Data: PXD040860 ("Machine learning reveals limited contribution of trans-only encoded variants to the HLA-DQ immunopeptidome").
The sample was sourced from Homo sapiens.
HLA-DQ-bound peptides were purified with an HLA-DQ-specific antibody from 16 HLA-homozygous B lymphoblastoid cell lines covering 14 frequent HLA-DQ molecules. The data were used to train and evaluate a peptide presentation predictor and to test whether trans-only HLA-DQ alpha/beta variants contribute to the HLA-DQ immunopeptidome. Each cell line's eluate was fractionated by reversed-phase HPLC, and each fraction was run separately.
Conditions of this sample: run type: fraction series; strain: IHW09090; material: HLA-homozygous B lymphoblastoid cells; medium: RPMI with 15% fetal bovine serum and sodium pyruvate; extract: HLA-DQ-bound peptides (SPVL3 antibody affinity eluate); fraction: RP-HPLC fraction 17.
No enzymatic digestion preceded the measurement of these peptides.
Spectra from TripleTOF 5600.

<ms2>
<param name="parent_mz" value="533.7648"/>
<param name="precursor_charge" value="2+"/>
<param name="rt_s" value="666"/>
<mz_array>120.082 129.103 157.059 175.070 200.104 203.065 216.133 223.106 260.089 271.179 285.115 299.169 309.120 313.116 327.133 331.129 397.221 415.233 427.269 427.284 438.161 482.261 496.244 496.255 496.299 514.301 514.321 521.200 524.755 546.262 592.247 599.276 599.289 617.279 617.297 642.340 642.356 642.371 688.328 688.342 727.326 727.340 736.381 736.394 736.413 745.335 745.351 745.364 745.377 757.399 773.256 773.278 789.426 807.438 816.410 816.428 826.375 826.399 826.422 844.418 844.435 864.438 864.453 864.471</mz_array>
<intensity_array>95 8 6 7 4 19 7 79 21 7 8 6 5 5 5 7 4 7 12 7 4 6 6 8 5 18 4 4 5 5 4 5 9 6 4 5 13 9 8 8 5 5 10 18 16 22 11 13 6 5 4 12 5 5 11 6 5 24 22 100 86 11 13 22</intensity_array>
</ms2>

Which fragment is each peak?
120.08 -> imm(F) | 175.07 -> a2 | 200.10 -> internal AAG | 203.07 -> b2 | 216.13 -> internal SK | 223.11 -> y2 | 260.09 -> b3 | 271.18 -> internal KAA | 313.12 -> b4-H2O | 331.13 -> b4 | 496.24 -> b11²⁺ | 524.76 -> precursor-H2O²⁺ | 546.26 -> b6 | 599.28 -> b7-H2O | 617.30 -> b7 | 688.33 -> b8 | 727.34 -> b9-H2O | 736.39 -> y8 | 745.35 -> b9 | 789.43 -> y9-H2O | 807.44 -> y9 | 816.43 -> a10 | 826.40 -> b10-H2O | 844.42 -> b10 | 864.45 -> y10

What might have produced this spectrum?
#1 SDGASKAAGVFG (secure)

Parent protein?
CKLF-like MARVEL transmembrane domain-containing protein 3 (CMTM3, Q96MX0), residues 125 to 136.

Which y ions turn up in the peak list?
y2, y8, y9 and y10.

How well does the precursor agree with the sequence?
Computed m/z 533.7618, giving +5.6 ppm error.

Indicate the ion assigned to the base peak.
What appears at m/z 844.418 is b10, namely the first 10 residues (SDGASKAAGV), charge 1+.